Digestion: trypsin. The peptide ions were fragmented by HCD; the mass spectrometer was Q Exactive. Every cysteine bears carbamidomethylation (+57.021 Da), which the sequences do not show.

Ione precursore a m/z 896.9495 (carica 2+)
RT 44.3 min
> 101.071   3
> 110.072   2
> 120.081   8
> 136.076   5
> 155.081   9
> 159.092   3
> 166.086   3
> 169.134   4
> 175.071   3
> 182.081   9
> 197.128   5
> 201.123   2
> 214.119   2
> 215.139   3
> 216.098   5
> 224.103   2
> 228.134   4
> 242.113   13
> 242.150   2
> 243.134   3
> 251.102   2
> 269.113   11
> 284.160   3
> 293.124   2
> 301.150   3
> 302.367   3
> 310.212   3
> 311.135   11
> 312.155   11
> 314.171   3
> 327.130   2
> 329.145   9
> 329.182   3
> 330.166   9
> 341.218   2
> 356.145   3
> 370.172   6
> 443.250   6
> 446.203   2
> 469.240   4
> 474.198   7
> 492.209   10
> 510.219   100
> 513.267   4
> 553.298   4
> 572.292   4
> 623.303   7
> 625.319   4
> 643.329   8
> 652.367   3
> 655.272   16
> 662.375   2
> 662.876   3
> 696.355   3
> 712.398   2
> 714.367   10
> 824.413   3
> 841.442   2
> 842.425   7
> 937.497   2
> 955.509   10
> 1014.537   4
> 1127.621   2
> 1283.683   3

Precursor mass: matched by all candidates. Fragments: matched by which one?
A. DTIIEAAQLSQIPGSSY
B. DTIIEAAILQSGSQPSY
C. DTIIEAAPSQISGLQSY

A

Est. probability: 0.99
Marked peaks: 101.071 Imm-Q, 136.076 Imm-Y, 155.081 PG internal, 175.071 SS internal, 182.081 y1+, 197.128 TI-H2O internal, 201.123 LS internal, 215.139 TI internal, 216.098 SQ internal, 224.103 PGS-H2O internal, 242.113 PGS internal, 242.150 QL internal, 243.134 IE internal, 251.102 y2-H2O+, 269.113 y2+, 312.155 b3-H2O+, 314.171 IEA internal, 329.145 PGSS internal, 329.182 QLS internal, 330.166 b3+, 356.145 y3+, 443.250 b4+, 492.209 y5-H2O+, 510.219 y5+, 572.292 b5+, 623.303 y6+, 625.319 b6-H2O+, 643.329 b6+, 696.355 b7-H2O+, 714.367 b7+, 824.413 b8-H2O+, 842.425 b8+, 937.497 b9-H2O+, 955.509 b9+, 1283.683 b12+